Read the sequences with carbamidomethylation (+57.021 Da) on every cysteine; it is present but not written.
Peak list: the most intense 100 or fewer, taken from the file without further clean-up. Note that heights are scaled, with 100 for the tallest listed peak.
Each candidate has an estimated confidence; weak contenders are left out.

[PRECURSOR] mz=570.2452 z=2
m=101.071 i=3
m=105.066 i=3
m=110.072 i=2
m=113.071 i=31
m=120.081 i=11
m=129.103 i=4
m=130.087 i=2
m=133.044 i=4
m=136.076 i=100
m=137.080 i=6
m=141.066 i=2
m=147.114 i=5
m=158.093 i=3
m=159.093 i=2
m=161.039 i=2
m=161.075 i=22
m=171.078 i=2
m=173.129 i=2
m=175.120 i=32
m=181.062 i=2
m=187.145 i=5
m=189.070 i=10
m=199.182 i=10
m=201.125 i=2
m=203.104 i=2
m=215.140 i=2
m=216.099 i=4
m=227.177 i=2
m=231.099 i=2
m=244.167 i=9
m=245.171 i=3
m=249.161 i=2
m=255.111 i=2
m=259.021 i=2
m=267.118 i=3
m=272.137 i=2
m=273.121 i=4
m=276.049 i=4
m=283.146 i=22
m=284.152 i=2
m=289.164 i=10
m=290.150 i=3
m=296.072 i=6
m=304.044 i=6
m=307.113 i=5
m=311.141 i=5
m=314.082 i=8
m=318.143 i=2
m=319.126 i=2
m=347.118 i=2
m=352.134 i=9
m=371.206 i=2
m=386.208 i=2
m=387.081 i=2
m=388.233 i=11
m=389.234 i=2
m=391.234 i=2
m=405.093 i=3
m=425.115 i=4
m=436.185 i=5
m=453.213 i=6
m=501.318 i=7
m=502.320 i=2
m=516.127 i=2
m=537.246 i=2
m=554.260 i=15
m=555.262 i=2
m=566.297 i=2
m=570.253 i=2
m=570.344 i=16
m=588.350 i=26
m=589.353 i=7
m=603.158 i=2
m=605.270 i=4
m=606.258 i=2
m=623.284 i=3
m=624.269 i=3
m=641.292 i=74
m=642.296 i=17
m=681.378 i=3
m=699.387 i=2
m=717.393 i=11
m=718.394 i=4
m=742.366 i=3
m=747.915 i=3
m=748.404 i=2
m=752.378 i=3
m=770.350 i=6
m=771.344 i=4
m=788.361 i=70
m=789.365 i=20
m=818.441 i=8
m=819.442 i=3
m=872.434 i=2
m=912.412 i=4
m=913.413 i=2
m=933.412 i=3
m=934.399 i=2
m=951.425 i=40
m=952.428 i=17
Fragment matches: y1 (175.120); y2 (290.150); y3 (453.213); y4 (554.260); y5 (641.292); y6 (788.361); y7 (951.425); b2 (189.070); b3 (352.134); y1-NH3 (158.093); y2-H2O (272.137); y2-NH3 (273.121); y3-NH3 (436.185); y5-H2O (623.284); y5-NH3 (624.269); y6-H2O (770.350); y7-H2O (933.412); y7-NH3 (934.399); a2 (161.075); int YF-CO (283.146); int YF (311.141); immonium F (120.081); immonium Y (136.076); immonium Y M+1 (137.080); int YF-CO M+1 (284.152); y4 M+1 (555.262); y5 M+1 (642.296); y6 M+1 (789.365); y7 M+1 (952.428)
ID: GMYFSTYDR
Certainty: 99%
Modifications: none
Molecular formula: C51H70N12O16S
Explained intensity: 62%
Cleavages seen: 7 of 8
Species: Zalophus californianus
Order not fixed by the main ion series: G1-M2

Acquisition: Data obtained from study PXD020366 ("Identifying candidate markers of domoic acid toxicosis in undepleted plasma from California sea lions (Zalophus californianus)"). Material from Zalophus californianus was analysed. Recorded for this sample: material: plasma, undepleted. Proteins were cut into peptides with trypsin. The measurements were made on Orbitrap Fusion Lumos.